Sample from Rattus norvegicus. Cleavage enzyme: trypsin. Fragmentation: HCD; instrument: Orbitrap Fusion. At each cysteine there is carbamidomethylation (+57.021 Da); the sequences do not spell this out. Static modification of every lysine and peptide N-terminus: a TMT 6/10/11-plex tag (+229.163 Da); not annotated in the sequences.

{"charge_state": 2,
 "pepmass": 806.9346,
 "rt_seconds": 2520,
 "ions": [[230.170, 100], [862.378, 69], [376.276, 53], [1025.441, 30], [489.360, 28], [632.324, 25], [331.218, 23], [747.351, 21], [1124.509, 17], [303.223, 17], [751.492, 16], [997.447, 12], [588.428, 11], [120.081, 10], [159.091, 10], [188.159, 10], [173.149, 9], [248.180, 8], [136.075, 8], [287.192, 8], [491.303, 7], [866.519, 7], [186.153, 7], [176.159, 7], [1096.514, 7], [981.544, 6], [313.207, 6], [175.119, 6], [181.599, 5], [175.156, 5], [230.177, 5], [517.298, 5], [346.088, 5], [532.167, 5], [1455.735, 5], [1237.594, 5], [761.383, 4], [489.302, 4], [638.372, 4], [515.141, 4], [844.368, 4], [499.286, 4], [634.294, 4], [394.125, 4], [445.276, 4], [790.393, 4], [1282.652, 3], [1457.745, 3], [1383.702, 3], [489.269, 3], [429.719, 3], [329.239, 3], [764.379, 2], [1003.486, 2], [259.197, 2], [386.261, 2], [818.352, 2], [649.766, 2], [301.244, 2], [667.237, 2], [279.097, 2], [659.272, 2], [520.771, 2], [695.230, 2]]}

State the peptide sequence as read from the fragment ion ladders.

The neutral mass is 1611.855 Da for the 2+ precursor at m/z 806.9346.

y series (read from the C-terminus; start 19.018, water plus a proton):
y1 376.276: +357.258 = K(+229.16)
y2 489.360: +113.084 = L/I
y3 588.428: +99.068 = V
y4 751.492: +163.064 = Y
y5 866.519: +115.027 = D
y6 981.544: +115.025 = D
y8 1282.652: +301.108 = a gap, perhaps D + W
Whole peptide (MH+) minus the last y ion: 330.21 = T with the terminal +229.16

For the b series, read from the N-terminus and start from a proton (1.007):
b1 331.218: +330.211 = T with the terminal +229.16
b2 517.298: +186.080 = W
b3 632.324: +115.026 = D
b4 747.351: +115.027 = D
b5 862.378: +115.027 = D
b6 1025.441: +163.063 = Y
b7 1124.509: +99.068 = V
b8 1237.594: +113.085 = L/I
Step from the final b ion to the whole peptide (MH+ - H2O): 357.26 = K(+229.16)

Record: peptide TWDDDYVLK, matched; mass 1611.855 Da, calculated. These steps cannot tell L from I.

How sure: 99%
Peak annotations: 136.075 -> Imm-Y, 159.091 -> Imm-W, 230.170 -> tag ion, 279.097 -> int. DY, 303.223 -> a1, 331.218 -> b1, 346.088 -> int. DDD, 376.276 -> y1, 394.125 -> int. DDY, 489.302 -> a2, 489.360 -> y2, 499.286 -> b2-H2O, 517.298 -> b2, 532.167 -> int. WDDD, 588.428 -> y3, 632.324 -> b3, 747.351 -> b4, 751.492 -> y4, 844.368 -> b5-H2O, 862.378 -> b5, 866.519 -> y5, 981.544 -> y6, 997.447 -> a6, 1025.441 -> b6, 1096.514 -> a7, 1124.509 -> b7, 1237.594 -> b8, 1282.652 -> y8